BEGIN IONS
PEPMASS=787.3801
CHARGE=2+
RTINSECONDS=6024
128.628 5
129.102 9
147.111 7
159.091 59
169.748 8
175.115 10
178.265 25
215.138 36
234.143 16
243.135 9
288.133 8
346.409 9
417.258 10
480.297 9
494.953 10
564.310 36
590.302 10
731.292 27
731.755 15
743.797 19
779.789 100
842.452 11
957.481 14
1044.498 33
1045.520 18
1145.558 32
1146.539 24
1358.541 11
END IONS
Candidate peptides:
1. EIWTSDFNTFVSK (confidence 99%)
Bonds covered: 7 of 12 | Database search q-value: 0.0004 | Neutral mass: 1572.746 Da | Residues the ladder does not order: E1-I2, F7-V11
Annotation:
y1-H2O 129.102
y1 147.111
imm(W) 159.091
a2 215.138
y2 234.143
b2 243.135
int(WT) 288.133
y5-NH3 564.310
y7 842.452
y8 957.481
y9 1044.498
y10 1145.558

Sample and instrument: The sample: organism: Saccharomyces cerevisiae. Cleavage enzyme: trypsin. The fragmentation method was HCD.